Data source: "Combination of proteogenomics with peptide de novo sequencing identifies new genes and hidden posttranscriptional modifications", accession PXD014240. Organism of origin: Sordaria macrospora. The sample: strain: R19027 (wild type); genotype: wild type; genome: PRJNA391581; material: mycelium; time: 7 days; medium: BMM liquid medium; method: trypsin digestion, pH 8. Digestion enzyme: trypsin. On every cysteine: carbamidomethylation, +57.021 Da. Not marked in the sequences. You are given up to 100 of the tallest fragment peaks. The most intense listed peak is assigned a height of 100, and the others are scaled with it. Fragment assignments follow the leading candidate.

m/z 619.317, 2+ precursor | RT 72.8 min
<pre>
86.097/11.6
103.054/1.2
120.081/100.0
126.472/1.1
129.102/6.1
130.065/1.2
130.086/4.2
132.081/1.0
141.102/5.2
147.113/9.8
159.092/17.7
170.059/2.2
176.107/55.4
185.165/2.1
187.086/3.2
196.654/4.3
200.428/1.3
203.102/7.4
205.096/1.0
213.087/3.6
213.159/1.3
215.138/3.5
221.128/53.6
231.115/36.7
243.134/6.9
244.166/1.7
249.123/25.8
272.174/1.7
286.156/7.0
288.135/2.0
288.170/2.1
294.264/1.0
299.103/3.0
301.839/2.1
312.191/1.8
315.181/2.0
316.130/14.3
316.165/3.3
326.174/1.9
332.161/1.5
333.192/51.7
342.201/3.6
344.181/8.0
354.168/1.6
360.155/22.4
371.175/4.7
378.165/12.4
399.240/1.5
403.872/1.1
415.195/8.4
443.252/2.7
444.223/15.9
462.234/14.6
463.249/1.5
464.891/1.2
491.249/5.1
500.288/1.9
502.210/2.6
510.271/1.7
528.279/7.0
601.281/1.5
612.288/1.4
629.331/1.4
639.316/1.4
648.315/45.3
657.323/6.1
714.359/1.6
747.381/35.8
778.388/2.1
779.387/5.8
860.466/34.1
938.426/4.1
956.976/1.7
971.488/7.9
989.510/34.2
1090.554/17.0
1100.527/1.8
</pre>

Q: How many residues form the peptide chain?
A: Residues: 9.

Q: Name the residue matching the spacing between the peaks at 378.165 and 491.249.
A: The gap comes to 113.084. The residue that fits is leucine or isoleucine (L/I), residue mass 113.084.

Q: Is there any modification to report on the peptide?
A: Nope.

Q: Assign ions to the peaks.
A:
- 147.11: y1+ +K
- 333.19: y2+ +W
- 462.23: y3+ +E
- 648.32: y4+ +W
- 747.38: y5+ +V
- 860.47: y6+ +L
- 989.51: y7+ +E
- 1090.55: y8+ +T
- 249.12: b2+ +FT
- 378.17: b3+ +E
- 491.25: b4+ +L
- 129.10: y1-H2O+
- 130.09: y1-NH3+
- 315.18: y2-H2O+
- 316.17: y2-NH3+
- 444.22: y3-H2O+
- 971.49: y7-H2O+
- 231.12: b2-H2O+
- 360.16: b3-H2O+
- 221.13: a2+
- 185.17: LV-CO internal
- 213.16: LV internal
- 215.14: EL-CO internal
- 243.13: EL internal
- 286.16: VW internal
- 288.14: WE-CO internal
- 316.13: WE internal
- 342.20: ELV internal
- 344.18: TEL internal
- 399.24: LVW internal
- 415.20: VWE internal
- 443.25: TELV internal
- 502.21: WEW internal
- 528.28: ELVW internal
- 86.10: immonium L/I
- 120.08: immonium F
- 159.09: immonium W

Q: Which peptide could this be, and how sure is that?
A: FTELVWEWK [very strong, 99%]

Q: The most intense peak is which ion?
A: The annotation at m/z 120.081 is immonium F, which stands for the immonium ion of phenylalanine.

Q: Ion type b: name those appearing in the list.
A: b2, b3 and b4.

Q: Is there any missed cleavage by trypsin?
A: No site was missed.